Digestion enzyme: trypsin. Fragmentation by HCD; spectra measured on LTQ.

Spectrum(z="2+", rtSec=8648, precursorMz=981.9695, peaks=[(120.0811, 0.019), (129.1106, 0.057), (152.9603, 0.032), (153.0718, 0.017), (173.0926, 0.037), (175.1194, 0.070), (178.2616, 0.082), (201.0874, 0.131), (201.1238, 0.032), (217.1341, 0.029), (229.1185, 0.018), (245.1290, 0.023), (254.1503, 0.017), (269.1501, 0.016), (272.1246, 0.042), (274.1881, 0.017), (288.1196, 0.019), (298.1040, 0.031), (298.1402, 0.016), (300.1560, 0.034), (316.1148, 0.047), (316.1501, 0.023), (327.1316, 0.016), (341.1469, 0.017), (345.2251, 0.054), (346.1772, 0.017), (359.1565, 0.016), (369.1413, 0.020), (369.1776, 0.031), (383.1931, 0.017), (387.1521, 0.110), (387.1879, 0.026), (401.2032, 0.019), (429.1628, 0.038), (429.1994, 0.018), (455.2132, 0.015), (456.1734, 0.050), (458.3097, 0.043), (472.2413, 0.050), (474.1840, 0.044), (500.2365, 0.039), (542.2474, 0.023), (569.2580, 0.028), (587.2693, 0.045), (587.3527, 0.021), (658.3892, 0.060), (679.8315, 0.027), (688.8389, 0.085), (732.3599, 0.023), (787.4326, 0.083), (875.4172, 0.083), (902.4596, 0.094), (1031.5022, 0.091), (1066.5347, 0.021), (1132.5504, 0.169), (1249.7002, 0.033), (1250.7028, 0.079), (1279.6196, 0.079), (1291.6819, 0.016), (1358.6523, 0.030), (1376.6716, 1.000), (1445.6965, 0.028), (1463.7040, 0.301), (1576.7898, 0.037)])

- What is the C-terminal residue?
  Arginine, written R.

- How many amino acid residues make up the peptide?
  Residue count: 18.

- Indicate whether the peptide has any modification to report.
  No, none.

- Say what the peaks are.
  175.1194 → y1
274.1881 → y2
345.2251 → y3
458.3097 → y4
587.3527 → y5
658.3892 → y6
787.4326 → y7
902.4596 → y8
1031.5022 → y9
1132.5504 → y10
1279.6196 → y11
1376.6716 → y12
688.8389 → y12^2
1463.7040 → y13
732.3599 → y13^2
1576.7898 → y14
201.0874 → b2
272.1246 → b3
387.1521 → b4
500.2365 → b5
587.2693 → b6
1358.6523 → y12-18
679.8315 → y12-18^2
1445.6965 → y13-18
369.1413 → b4-18
569.2580 → b6-18
173.0926 → a2
359.1565 → a4
472.2413 → a5
201.1238 → int(LS)
217.1341 → int(PF-28)
229.1185 → int(DL)
245.1290 → int(PF)
298.1040 → int(EAD-18)
298.1402 → int(DLS-18)
300.1560 → int(ADL)
316.1148 → int(EAD)
316.1501 → int(DLS)
346.1772 → int(PFT)
387.1879 → int(ADLS)
429.1994 → int(EADL)
120.0811 → imm. F

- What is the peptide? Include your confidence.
  1. AEADLSPFTEDEAEIAVR | 99%

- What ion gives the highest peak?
  Ion: y12. m/z: 1376.6716. Corresponds to the last 12 residues (PFTEDEAEIAVR), charge 1+.

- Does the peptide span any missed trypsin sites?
  No missed cleavages.

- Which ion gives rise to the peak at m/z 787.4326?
  m/z 787.4326 is identified as y7, representing the last 7 residues (EAEIAVR), charge 1+.